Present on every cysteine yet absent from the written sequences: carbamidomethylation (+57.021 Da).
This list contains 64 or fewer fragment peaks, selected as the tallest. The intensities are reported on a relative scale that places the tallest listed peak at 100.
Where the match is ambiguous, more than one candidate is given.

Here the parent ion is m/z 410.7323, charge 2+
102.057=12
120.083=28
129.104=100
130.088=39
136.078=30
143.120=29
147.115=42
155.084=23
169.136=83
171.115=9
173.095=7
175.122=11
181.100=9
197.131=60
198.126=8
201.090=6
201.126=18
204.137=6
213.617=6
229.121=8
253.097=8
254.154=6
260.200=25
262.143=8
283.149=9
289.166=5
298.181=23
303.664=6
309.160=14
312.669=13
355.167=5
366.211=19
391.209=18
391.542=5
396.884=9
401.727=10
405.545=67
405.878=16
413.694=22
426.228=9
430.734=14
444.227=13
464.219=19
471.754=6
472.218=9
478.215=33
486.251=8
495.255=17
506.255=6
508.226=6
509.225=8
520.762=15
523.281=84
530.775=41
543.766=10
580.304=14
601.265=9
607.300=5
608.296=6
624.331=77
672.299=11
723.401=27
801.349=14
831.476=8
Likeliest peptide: PVTPHNR (prob. 0.99)
Formula: C35H57N13O10; Theoretical neutral mass: 819.4351 Da; Bonds covered: 6 of 6; Measured neutral mass: 819.450 Da
Peaks accounted for: a2+ (169.14) | y1+ (175.12) | b2+ (197.13) | y4++ (262.14) | y2+ (289.17) | b3+ (298.18) | y5-H2O++ (303.66) | y5++ (312.67) | precursor-H2O++ (401.73) | y3+ (426.23) | y4-NH3+ (506.26) | y4+ (523.28) | y5-NH3+ (607.30) | y5+ (624.33) | y6+ (723.40)

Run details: Enzymatic digestion was performed using trypsin. Mass spectrometer Q Exactive HF-X, fragmentation HCD.